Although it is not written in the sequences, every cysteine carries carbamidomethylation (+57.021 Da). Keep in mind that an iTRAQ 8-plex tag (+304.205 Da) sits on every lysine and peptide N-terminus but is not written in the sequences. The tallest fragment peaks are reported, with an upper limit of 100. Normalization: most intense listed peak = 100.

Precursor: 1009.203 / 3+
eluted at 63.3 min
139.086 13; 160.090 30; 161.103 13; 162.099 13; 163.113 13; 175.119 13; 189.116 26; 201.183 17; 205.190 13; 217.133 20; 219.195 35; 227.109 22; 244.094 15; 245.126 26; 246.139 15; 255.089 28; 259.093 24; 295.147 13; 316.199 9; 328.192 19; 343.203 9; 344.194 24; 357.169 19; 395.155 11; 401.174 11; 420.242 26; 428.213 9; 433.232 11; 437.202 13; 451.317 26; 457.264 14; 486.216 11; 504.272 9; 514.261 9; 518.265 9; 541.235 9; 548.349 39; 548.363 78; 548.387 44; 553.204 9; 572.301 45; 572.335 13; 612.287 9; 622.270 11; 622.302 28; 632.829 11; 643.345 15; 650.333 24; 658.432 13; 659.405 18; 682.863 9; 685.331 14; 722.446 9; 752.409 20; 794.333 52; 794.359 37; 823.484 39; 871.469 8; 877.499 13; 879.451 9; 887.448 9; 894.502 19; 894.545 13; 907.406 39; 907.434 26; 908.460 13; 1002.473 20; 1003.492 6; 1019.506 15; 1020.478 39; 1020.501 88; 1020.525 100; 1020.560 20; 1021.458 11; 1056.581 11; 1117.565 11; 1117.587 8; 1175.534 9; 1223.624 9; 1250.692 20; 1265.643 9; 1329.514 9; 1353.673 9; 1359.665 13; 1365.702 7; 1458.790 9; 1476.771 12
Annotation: 451.317 y(1) +K, 548.363 y(2) +P, 823.484 y(4) +FQ, 894.545 y(5) +A, 1250.692 y(8) +NEI, 420.242 b(1) +D, 622.302 b(3) +SD, 794.359 b(5) +GD, 907.434 b(6) +L, 1020.525 b(7) +L, 1117.565 b(8) +P, 1476.771 b(11) +FVL, 659.405 y(3)-NH3, 877.499 y(5)-NH3, 1002.473 b(7)-H2O, 1458.790 b(11)-H2O, 328.192 int(VLD), 344.194 int(PFV), 428.213 int(ALNE), 572.301 int(PFVLD), 643.345 int(PFVLDA), 1003.492 b(7)-H2O isotope
Top candidate: DSDGDLLPFVLDALNEIAFQPK 99%
Chemical formula: C124[13C]14H217N31[15N]2O42; Calculated mass: 3024.6269 Da; Backbone bonds with an ion: 12 of 21; Measured neutral mass: 3024.587 Da; Residues the ladder does not order: S2-D3, G4-D5, F9-L11, D12-L14, N15-I17, F19-Q20

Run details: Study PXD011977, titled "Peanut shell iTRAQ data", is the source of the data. Sample organism: Arachis hypogaea. Experimental condition: run type: fraction series; material: shell; extract: high-pH reversed-phase peptide fraction; itraq channels: mixed treatment conditions. Digestion was done with trypsin. The mass spectrometer was TripleTOF 5600.